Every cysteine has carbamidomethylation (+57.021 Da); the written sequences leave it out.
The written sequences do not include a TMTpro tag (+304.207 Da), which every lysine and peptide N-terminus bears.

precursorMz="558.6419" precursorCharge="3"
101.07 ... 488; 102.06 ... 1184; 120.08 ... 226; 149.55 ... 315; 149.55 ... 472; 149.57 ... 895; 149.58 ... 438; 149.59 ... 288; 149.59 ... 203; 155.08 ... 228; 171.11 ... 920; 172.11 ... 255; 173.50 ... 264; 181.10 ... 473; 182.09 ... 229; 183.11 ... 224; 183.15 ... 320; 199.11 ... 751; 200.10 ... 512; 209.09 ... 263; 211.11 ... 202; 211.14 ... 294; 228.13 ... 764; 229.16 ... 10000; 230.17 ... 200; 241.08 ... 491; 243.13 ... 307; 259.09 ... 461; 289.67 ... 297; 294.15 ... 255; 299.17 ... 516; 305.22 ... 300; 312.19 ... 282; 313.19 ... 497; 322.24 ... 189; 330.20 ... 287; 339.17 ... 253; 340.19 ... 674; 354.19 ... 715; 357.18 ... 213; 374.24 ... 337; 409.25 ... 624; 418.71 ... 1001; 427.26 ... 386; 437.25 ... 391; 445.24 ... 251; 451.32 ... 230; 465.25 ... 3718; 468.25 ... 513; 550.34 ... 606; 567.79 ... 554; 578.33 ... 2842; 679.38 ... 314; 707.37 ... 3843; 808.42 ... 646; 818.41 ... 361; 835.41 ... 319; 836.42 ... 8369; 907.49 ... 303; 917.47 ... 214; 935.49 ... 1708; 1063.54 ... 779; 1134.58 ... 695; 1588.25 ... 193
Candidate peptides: {"CLEEVQALPTPL": "firm"}
Elemental formula: C68[13C]7H125N15[15N]2O23S
Calculated mass: 1672.9030 Da
Precursor mass error: +0.5 ppm
Bond coverage: 10 of 11
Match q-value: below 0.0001
Protein: H/ACA ribonucleoprotein complex subunit 2 (Nhp2, Q9CRB2)
Protein positions: 142-153
Protein's organism: Mus musculus
Order taken from the database: P11-L12
Interpreted peaks:
imm. Q 101.07
imm. E 102.06
internal PT-CO 171.11
internal QA-CO 172.11
internal PT-H2O 181.10
internal PT 199.11
internal QA 200.10
y2-H2O+ 211.14
internal VQ 228.13
y2+ 229.16
internal EE-H2O 241.08
internal LE 243.13
internal EE 259.09
internal VQA 299.17
cleaved tag 305.22
y3-H2O+ 312.19
internal QAL 313.19
y3+ 330.20
internal EVQ-H2O 339.17
internal EVQ 357.18
y4-H2O+ 409.25
y4+ 427.26
a1+ 437.25
b1+ 465.25
a2+ 550.34
b2+ 578.33
a3+ 679.38
b3+ 707.37
a4+ 808.42
b4-H2O+ 818.41
b4+ 836.42
a5+ 907.49
b5-H2O+ 917.47
b5+ 935.49
b6+ 1063.54
b7+ 1134.58

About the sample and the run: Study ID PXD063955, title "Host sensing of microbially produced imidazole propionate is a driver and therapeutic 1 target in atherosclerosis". Species of origin: Mus musculus. Protein cleavage by trypsin. Fragmentation was carried out by HCD, with Orbitrap Fusion as the instrument.